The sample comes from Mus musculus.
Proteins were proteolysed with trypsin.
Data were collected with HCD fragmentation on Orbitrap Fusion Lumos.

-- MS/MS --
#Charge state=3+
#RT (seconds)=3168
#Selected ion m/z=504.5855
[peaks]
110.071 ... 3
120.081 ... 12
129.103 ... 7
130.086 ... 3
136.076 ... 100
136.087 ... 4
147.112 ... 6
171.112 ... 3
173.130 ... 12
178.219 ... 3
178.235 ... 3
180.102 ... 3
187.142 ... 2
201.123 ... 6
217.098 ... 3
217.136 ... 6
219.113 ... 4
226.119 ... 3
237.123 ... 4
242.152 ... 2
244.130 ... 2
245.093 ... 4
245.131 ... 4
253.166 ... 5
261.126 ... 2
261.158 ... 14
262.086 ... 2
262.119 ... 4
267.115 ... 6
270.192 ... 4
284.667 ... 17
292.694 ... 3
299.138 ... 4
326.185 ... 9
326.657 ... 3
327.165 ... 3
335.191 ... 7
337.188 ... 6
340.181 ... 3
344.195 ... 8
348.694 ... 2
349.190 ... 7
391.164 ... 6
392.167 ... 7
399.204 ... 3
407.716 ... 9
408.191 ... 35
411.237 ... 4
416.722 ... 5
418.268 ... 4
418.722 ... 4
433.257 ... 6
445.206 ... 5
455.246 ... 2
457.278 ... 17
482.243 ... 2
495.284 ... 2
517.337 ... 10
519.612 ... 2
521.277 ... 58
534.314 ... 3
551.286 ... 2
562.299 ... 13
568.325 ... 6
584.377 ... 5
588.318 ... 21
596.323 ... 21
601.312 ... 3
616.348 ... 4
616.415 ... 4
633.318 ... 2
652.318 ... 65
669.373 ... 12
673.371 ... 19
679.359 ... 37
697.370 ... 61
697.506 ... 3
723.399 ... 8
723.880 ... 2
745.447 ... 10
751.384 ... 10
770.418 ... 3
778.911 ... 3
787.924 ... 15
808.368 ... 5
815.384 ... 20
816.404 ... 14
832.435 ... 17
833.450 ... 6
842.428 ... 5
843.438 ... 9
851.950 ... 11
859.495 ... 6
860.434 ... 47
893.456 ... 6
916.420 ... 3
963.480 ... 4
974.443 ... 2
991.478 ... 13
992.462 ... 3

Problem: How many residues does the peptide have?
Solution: It contains 11 residues.

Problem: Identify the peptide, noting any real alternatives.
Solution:
1. IRYYTYMIM(ox)NK [99%]

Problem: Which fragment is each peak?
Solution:
imm Y: 136.076
y5: 652.318
b5: 697.370
y4: 521.277
b6: 860.434
b5-H2O: 679.359
y3: 408.191
b4: 596.323
y5-CH4SO: 588.318
y6: 815.384
a6: 832.435
y4-CH4SO: 457.278
y2: 261.158
b7: 991.478
a5: 669.373
y6-CH4SO: 751.384
y3-CH4SO: 344.195
b5^2: 349.190
y1-H2O: 129.103
internal MIM(ox): 392.167
y3-NH3: 391.164
a4: 568.325
y1: 147.112
b3: 433.257
internal MI-CO: 217.136
b6-H2O: 842.428
b2-NH3: 253.166
b2: 270.192
a7: 963.480
internal MI: 245.131
y5^2: 326.657
y1-NH3: 130.086
y7: 916.420
b5-H2O^2: 340.181
internal M(ox)N: 262.086
b7-NH3: 974.443
internal IM(ox): 261.126
y2-NH3: 244.130
Probable second peptide in the scan: FNEVVSALK (2+), giving b2 262.119, y4 418.268, y5 517.337, y7 745.447, y8 859.495